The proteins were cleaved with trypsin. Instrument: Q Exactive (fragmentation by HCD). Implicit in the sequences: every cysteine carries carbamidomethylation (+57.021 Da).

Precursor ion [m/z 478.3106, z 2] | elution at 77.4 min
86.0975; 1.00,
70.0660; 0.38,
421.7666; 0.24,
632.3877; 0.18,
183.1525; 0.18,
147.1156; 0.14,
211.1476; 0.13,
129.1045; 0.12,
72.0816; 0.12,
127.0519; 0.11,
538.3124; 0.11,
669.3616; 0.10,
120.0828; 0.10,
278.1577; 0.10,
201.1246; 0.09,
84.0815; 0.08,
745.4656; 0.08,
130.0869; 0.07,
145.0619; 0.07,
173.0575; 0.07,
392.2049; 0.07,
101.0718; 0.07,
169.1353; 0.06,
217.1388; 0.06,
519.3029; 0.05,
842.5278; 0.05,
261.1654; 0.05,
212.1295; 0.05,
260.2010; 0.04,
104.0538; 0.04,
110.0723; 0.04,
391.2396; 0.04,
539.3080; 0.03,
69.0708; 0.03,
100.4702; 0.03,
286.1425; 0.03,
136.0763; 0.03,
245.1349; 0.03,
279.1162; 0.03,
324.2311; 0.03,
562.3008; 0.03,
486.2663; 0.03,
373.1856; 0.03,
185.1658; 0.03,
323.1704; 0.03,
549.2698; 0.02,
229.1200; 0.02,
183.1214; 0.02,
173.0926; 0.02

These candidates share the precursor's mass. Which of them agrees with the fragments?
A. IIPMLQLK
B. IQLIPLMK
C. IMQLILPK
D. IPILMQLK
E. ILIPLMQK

Answer D: IPILMQLK. Matched b and y ions stand at 6 for A, 5 for B, 6 for C, 9 for D and 4 for E.

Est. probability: 0.99
Annotated peaks: 147.1156 y1; 260.2010 y2; 519.3029 y4; 632.3877 y5; 745.4656 y6; 842.5278 y7; 421.7666 y7++; 211.1476 b2; 324.2311 b3; 129.1045 y1-H2O; 130.0869 y1-NH3; 183.1525 a2; 217.1388 internal-LM-CO; 245.1349 internal-LM; 70.0660 immonium P; 84.0815 immonium K-NH3; 86.0975 immonium L/I; 101.0718 immonium Q; 104.0538 immonium M